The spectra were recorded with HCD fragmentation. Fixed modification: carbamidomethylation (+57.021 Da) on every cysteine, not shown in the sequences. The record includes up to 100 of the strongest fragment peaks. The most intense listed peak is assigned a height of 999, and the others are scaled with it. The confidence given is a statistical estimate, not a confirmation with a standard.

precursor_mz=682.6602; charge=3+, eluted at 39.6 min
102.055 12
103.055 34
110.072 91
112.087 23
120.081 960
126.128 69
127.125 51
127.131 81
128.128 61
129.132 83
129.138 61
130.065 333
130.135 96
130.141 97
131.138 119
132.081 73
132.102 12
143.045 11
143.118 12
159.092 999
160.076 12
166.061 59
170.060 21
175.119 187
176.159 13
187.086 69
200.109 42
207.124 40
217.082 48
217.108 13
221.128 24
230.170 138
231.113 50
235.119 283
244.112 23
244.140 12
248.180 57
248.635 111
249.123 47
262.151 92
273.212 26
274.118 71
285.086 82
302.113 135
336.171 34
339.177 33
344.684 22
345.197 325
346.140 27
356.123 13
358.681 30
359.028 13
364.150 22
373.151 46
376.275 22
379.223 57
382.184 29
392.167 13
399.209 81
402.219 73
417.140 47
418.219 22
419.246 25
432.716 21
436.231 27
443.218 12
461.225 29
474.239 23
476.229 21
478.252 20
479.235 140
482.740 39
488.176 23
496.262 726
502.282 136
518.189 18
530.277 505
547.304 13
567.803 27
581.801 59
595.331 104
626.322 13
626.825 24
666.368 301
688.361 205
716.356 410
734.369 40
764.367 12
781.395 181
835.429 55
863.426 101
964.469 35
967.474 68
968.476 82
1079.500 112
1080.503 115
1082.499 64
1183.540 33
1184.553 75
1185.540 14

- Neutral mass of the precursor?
  2044.959 Da, found by subtracting 1.00728 from the m/z and multiplying the difference by 3.

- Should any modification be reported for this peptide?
  Negative.

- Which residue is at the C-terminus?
  That is arginine (R).

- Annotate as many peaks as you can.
  y1 +R (175.119), y2 +S (262.151), y3 +H (399.209), y3^2 (200.109), y4 +P (496.262), y4^2 (248.635), y5 +V (595.331), y6 +A (666.368), y7 +D (781.395), y8 +W (967.474), y9 +D (1082.499), y10 +T (1183.540), y2-18 (244.140), y3-17 (382.184), y4-18 (478.252), y4-17 (479.235), y7-17 (764.367), int PH-28 (207.124), int TD (217.082), int FT-28 (221.128), int FT-18 (231.113), int PH (235.119), int FT (249.123), int DW-28 (274.118), int DW (302.113), int FTD-18 (346.140), int FTD (364.150), int WDA (373.151), int DWD (417.140), int DWDA (488.176), int TDWD (518.189), imm H (110.072), imm R-17 (112.087), imm F (120.081), imm W (159.092), y8 13C (968.476)

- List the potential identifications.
  TKDGQWFTDWDAVPHSR
Est. probability: 90%
Runners-up: none in contention

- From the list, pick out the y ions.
  y1, y2, y3, y4, y5, y6, y7, y8, y9 and y10.

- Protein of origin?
  RNA cytosine C(5)-methyltransferase NSUN2 (NSUN2, Q08J23), residues 368 to 384.

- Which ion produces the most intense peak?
  m/z 159.092 corresponds to imm W, i.e. the immonium ion of tryptophan.